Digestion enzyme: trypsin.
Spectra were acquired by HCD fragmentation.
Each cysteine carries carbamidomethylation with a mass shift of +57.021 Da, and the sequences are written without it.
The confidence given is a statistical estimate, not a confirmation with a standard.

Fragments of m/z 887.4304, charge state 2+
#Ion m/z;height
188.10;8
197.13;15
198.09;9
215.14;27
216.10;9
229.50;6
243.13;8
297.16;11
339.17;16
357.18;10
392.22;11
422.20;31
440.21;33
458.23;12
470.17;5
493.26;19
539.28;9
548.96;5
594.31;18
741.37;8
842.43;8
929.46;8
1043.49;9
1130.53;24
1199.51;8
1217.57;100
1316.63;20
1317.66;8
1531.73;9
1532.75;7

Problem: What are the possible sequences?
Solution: EINTVSSNSTFTTGSTK
P(correct): 99%

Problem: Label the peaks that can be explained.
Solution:
188.10	int(NT-CO)
198.09	int(NT-H2O)
215.14	a2
216.10	int(NT)
243.13	b2
339.17	b3-H2O
357.18	b3
392.22	y4
440.21	b4-H2O
458.23	b4
493.26	y5
539.28	b5-H2O
594.31	y6
741.37	y7
842.43	y8
929.46	y9
1043.49	y10
1130.53	y11
1217.57	y12
1316.63	y13
1531.73	y15